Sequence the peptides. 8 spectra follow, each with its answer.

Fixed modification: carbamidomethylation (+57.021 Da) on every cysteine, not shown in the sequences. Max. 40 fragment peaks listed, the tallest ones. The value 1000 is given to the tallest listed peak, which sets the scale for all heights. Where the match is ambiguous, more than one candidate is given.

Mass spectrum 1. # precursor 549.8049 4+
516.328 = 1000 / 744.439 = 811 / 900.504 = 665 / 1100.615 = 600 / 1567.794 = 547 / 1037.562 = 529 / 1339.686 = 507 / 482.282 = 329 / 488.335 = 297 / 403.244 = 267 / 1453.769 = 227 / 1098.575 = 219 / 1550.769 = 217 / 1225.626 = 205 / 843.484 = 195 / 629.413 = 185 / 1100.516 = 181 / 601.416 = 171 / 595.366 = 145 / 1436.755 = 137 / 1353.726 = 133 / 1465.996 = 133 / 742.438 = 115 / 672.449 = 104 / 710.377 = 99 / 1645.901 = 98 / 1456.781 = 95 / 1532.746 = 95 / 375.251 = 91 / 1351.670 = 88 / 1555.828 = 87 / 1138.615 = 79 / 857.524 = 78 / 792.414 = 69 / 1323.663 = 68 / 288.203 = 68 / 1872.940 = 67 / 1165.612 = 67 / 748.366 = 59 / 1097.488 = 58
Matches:
  RVFLIDLNSTHGTFLGHIR | 99%
Elemental formula: C100H158N30O26
Share of listed intensity explained: 72%
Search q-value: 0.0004
Residues the ladder does not order: R1-F3, N8-S9, G16-H17, I18-R19
Fragment assignments:
y2: 288.203
y4: 482.282
y5: 595.366
y6: 742.438
y7: 843.484
y8: 900.504
y9: 1037.562
y10: 1138.615
y12: 1339.686
y14: 1567.794
b3: 403.244
b4: 516.328
b5: 629.413
b6: 744.439
b7: 857.524
b12: 1353.726
y14-NH3: 1550.769
b13-H2O: 1436.755
b14-H2O++: 792.414
a3: 375.251
a4: 488.335
a5: 601.416

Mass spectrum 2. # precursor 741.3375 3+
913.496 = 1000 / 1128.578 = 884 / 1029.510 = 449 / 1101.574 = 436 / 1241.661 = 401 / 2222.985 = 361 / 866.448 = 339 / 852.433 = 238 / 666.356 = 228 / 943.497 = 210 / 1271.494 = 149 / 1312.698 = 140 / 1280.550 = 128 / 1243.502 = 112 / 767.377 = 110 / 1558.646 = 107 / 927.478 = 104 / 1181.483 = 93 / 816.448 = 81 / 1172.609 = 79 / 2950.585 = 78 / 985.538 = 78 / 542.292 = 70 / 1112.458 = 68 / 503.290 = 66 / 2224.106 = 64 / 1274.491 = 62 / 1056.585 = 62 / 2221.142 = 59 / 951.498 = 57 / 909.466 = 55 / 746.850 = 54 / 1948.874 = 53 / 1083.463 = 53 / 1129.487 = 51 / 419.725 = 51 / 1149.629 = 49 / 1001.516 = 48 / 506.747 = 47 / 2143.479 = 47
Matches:
  CLVAHHDDYCVWYSLQR | 90%
Elemental formula: C98H140N28O28S2
Share of listed intensity explained: 13%
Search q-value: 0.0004
Residues the ladder does not order: C1-L2, V3-C10, S14-R17
Fragment assignments:
y4: 503.290
y5: 666.356
y6: 852.433
y7: 951.498
y15: 1948.874
b10: 1271.494
a10: 1243.502

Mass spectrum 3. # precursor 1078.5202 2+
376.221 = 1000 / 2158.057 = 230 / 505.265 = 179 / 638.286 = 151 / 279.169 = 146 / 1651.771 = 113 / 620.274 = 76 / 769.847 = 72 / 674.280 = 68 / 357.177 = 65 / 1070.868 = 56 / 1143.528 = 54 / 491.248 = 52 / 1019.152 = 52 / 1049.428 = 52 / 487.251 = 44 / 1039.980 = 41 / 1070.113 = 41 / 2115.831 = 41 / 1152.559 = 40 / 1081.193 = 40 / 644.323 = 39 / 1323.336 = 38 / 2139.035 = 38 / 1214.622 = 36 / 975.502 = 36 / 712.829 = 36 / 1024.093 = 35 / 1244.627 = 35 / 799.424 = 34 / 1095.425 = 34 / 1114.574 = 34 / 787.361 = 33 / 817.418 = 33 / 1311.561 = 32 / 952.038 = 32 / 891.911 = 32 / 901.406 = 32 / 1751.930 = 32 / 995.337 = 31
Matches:
  FELTM(ox)PCSSLEINIEPFL | 90%
Elemental formula: C97H150N20O31S2
Share of listed intensity explained: 60%
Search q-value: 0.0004
Residues the ladder does not order: F1-T4, P6-E11, I12-I14, F17-L18
Fragment assignments:
y2: 279.169
y3: 376.221
y4: 505.265
b4: 491.248
b5: 638.286
b11: 1311.561
b14: 1651.771
y4-H2O: 487.251
y11-NH3: 1244.627
b5-H2O: 620.274
internal EIN: 357.177
internal PCSSLE: 674.280

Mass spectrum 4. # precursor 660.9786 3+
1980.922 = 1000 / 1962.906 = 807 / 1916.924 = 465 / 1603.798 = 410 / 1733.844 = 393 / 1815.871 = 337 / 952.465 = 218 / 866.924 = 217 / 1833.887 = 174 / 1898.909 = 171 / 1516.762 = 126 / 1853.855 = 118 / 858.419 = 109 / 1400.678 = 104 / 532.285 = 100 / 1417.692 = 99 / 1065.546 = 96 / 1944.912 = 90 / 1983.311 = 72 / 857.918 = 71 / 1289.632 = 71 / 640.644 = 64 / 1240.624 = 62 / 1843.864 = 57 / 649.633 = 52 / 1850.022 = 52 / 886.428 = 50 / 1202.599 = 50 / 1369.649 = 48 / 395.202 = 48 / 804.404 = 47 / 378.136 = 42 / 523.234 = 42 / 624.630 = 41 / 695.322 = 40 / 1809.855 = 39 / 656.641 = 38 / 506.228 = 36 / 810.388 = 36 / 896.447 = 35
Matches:
  M(ox)TESVQSHIGSLNWGYR | 99%
Elemental formula: C85H129N25O28S
Share of listed intensity explained: 53%
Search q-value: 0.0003
Residues the ladder does not order: G10-L12, N13-W14, G15-R17
Fragment assignments:
y3: 395.202
y5: 695.322
y8: 952.465
y9: 1065.546
y10: 1202.599
y11: 1289.632
y12: 1417.692
y13: 1516.762
y14: 1603.798
y15++: 866.924
y16: 1833.887
b3: 378.136
y12-NH3: 1400.678
y15-H2O++: 857.918
y15-NH3++: 858.419
y16-H2O: 1815.871
b9-H2O++: 506.228
parent: 1980.922

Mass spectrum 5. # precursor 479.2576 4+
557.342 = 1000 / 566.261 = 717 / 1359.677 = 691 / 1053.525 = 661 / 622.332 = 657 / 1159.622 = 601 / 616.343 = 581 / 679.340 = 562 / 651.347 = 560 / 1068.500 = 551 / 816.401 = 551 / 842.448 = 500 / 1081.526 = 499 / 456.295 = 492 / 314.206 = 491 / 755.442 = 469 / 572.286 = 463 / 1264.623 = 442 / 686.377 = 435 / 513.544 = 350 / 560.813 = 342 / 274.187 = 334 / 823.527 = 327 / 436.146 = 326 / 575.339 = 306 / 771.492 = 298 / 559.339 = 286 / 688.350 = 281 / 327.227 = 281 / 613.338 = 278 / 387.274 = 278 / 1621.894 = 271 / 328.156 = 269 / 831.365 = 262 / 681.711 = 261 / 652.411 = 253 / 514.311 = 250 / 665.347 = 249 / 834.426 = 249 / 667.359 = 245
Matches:
  LDHEAIHQHVLTVM(ox)VR | 90%
Elemental formula: C83H136N26O24S
Share of listed intensity explained: 33%
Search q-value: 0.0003
Residues the ladder does not order: L1-A5, Q8-H9, V10-M14, V15-R16
Fragment assignments:
y2: 274.187
b5: 566.261
b6: 679.340
b7: 816.401
b9: 1081.526
y4-CH4SO: 456.295
y5-CH4SO: 557.342
y14-CH4SO: 1621.894
a6: 651.347
a9: 1053.525

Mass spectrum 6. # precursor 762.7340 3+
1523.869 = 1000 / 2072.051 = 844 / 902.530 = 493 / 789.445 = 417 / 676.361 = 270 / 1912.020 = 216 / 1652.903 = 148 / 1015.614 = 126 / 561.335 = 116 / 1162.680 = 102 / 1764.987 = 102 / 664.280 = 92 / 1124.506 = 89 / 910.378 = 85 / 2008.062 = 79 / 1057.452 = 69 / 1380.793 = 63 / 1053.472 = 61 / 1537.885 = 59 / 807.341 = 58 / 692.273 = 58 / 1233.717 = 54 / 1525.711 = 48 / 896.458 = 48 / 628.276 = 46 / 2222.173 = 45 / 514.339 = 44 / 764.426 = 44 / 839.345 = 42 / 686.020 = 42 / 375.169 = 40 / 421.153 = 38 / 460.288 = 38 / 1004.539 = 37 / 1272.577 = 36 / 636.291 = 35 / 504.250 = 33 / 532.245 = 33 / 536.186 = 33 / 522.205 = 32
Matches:
  TICM(ox)LDGVFAFILLDTANKK | 99%
Elemental formula: C103H168N24O30S2
Share of listed intensity explained: 61%
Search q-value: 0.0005
Residues the ladder does not order: T1-I2, L5-G7, A17-K20
Fragment assignments:
y4: 460.288
y5: 561.335
y6: 676.361
y7: 789.445
y8: 902.530
y9: 1015.614
y10: 1162.680
y11: 1233.717
y12: 1380.793
y16: 1764.987
y17: 1912.020
y18: 2072.051
b3: 375.169
b4: 522.205
b7: 807.341
b9: 1053.472
b10: 1124.506
y18-CH4SO: 2008.062
internal CM(ox)LD: 536.186

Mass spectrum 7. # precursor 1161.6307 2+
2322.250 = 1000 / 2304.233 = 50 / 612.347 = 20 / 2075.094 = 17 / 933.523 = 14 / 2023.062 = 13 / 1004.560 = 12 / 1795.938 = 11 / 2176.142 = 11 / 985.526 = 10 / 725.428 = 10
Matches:
  ISVAGVTSGNVGYLAHAIHQVTK | 90%
Elemental formula: C103H168N30O31
Share of listed intensity explained: 96%
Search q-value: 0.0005
Residues the ladder does not order: I1-V3, A4-V6, T7-V11, G12-L14, H16-A17, H19-V21
Fragment assignments:
y5: 612.347
y6: 725.428
y8: 933.523
y9: 1004.560
y17: 1795.938
y20: 2023.062
b11: 985.526
b21: 2075.094
b22: 2176.142
parent: 2322.250

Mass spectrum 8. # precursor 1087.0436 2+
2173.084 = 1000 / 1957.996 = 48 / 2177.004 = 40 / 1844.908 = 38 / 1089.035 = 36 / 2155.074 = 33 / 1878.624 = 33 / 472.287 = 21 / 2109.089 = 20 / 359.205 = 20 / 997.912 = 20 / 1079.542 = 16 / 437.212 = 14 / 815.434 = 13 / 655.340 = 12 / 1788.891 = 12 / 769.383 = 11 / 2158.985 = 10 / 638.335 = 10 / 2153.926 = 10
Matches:
  SQLGPTANLSLEM(ox)GTGQLPSR | 90%
Elemental formula: C90H153N27O33S
Share of listed intensity explained: 82%
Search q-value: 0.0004
Residues the ladder does not order: S1-Q2, G4-A7, L9-M13, G14-Q17, P19-R21
Fragment assignments:
y3: 359.205
y4: 472.287
y8: 815.434
y18: 1844.908
y19: 1957.996
b7: 655.340
b8: 769.383
parent: 2173.084

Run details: The sample is from Mus musculus. The protein sample was treated with trypsin for digestion. The spectra were recorded on timsTOF Pro. Charge deconvolution was applied to those fragments whose charge was readable.